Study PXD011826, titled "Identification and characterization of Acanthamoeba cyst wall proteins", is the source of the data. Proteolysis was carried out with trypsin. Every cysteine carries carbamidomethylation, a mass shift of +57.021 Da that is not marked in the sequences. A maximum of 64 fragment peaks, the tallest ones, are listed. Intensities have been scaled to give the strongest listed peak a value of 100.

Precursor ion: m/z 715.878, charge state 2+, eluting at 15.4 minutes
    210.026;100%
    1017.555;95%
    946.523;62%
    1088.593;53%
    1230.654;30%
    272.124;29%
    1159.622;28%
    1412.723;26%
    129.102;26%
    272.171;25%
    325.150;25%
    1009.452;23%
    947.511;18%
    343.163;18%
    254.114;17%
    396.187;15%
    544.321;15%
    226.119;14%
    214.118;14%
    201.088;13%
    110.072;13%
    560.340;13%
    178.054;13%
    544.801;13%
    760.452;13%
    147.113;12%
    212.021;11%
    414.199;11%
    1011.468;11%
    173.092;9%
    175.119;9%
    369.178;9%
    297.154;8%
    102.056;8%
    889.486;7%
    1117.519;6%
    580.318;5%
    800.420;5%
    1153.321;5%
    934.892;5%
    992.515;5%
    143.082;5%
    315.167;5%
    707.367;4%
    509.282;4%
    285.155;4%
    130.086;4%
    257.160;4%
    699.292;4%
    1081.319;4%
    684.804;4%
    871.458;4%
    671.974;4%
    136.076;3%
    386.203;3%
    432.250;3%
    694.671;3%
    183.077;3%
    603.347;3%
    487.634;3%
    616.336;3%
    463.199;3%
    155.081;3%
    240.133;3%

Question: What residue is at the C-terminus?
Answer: Lysine (K).

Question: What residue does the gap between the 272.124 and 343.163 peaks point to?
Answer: Spacing 71.039 -> alanine (A), residue mass 71.037.

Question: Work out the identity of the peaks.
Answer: y1 +K at 147.11; y4 +EGV at 432.25; y5 +K at 560.34; y7 +TV at 760.45; y8 +E at 889.49; y9 +G at 946.52; y10 +A at 1017.56; y10++ at 509.28; y11 +A at 1088.59; y11++ at 544.80; y12 +A at 1159.62; y12++ at 580.32; y13 +A at 1230.65; b2 +EA at 201.09; b3 +A at 272.12; b4 +A at 343.16; b5 +A at 414.20; y1-H2O at 129.10; y1-NH3 at 130.09; b2-H2O at 183.08; b3-H2O at 254.11; b4-H2O at 325.15; b5-H2O at 396.19; a1 at 102.06; a2 at 173.09; a4 at 315.17; a5 at 386.20; p-NH3++ at 707.37; int AA at 143.08; int AAA at 214.12; int AAAA at 285.16

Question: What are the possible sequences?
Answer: {"EAAAAAGETVKEGVK": 0.99}